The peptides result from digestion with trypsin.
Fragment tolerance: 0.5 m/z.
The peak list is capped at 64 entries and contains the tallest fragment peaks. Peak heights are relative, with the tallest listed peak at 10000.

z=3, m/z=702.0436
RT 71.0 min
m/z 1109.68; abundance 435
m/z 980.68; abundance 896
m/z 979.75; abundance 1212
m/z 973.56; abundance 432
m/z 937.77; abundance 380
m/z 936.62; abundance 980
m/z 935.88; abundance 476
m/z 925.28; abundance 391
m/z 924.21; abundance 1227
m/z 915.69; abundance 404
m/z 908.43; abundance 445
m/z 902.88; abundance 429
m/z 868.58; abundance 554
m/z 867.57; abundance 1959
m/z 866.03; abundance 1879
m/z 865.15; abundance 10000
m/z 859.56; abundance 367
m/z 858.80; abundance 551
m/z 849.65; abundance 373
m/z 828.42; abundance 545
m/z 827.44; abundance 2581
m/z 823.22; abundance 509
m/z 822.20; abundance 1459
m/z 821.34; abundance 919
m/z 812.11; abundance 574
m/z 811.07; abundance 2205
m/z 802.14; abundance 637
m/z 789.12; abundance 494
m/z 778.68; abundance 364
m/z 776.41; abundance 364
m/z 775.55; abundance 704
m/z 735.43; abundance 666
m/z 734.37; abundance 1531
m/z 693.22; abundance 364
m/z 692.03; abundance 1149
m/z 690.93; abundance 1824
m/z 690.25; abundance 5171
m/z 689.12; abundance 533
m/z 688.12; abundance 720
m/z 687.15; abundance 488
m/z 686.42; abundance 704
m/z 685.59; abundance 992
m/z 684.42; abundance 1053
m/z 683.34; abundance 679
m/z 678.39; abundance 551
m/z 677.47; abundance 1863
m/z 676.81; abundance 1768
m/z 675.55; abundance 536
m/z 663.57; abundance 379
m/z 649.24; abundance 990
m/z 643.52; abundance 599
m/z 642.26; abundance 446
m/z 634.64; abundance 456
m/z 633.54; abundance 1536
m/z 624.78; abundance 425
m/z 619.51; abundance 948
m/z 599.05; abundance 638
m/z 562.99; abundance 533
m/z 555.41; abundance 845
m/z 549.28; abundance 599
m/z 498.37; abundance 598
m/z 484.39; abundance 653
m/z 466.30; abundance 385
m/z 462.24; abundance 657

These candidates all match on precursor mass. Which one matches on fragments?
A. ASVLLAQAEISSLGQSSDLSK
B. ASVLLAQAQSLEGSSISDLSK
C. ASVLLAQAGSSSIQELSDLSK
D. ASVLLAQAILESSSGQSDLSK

Candidate D.

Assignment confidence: 99%
Peak annotations: 462.24 (y(4)+); 466.30 (b(5)-H2O+); 484.39 (b(5)+); 498.37 (y(10)++); 549.28 (y(5)+); 555.41 (b(6)+); 562.99 (y(11)++); 619.51 (y(12)++); 633.54 (b(13)-H2O++); 677.47 (y(6)+); 678.39 (y(6)+ iso1); 734.37 (y(7)+); 735.43 (y(7)+ iso1); 775.55 (y(15)++); 811.07 (y(16)++); 821.34 (y(8)+); 822.20 (b(17)++); 867.57 (b(9)+ or y(17)++); 908.43 (y(9)+); 924.21 (y(18)++); 973.56 (y(19)++); 979.75 (b(20)++); 1109.68 (b(11)+)